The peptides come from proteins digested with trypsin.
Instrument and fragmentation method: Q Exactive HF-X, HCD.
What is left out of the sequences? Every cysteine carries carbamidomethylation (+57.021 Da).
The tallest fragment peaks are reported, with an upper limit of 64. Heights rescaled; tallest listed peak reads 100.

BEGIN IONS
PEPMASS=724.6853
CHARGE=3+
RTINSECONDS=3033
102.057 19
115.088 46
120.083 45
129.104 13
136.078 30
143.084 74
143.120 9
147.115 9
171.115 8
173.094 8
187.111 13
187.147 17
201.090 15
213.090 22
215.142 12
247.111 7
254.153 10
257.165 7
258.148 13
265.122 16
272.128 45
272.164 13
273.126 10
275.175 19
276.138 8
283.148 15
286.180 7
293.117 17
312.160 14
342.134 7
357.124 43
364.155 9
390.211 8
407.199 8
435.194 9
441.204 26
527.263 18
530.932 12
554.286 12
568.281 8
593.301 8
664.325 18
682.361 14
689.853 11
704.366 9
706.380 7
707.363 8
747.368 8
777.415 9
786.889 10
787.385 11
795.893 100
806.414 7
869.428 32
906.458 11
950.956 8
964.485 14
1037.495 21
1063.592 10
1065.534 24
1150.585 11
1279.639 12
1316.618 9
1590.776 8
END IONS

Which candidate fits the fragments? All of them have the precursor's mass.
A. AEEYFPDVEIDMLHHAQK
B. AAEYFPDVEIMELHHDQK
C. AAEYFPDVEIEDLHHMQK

B fits best.

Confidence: 99%
Peaks accounted for:
Imm-E	102.057
a2	115.088
Imm-F	120.083
y1-H2O	129.104
Imm-Y	136.078
b2	143.084
y1	147.115
internal AE-CO	173.094
internal AE	201.090
internal PD	213.090
y2-H2O	257.165
y2-NH3	258.148
internal EY-CO	265.122
b3	272.128
y2	275.175
internal EY	293.117
internal PDV	312.160
internal AEY	364.155
a4	407.199
b4	435.194
internal PDVE	441.204
y4	527.263
internal PDVEI	554.286
y5	664.325
y11++	689.853
y12++	747.368
y6	777.415
y13-H2O++	786.889
y13-NH3++	787.385
y13++	795.893
y14++	869.428
y7	906.458
y15++	950.956
y8	1037.495
y9	1150.585
y10	1279.639
y13	1590.776
Probable co-eluting peptide: GITITSAATTAEWK (2+), giving b2 171.115, b3 272.164, y7 806.414, y9 964.485, y10 1065.534